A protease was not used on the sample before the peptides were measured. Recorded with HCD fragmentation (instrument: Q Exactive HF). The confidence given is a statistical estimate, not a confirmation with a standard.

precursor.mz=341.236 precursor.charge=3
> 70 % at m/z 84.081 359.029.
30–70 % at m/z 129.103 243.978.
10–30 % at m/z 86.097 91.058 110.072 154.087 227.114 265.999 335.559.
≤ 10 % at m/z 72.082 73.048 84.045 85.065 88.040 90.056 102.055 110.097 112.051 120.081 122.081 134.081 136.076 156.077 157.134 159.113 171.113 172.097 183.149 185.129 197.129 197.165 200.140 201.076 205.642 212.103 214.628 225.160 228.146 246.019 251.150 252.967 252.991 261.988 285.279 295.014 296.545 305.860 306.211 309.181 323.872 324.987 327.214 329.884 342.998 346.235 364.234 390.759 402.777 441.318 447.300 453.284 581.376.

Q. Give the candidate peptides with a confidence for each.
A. KLAKKILHA
Reliability: 99%

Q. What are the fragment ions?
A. 84.081 (K-NH3 immonium) | 86.097 (L/I immonium) | 90.056 (y1) | 110.072 (H immonium) | 225.160 (b2-NH3) | 227.114 (y2) | 335.559 (precursor-NH3^3+) | 390.759 (y7^2+) | 441.318 (b4) | 447.300 (y8^2+) | 453.284 (y4) | 581.376 (y5)

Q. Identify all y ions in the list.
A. y1, y2, y4, y5, y7 and y8.

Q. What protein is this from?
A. Bromodomain-containing protein 9 (BRD9, Q9H8M2), residues 224 to 232.

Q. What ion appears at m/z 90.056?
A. That's y1 at m/z 90.056, in other words the last residue (A), charge 1+.

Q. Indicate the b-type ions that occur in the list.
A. b4.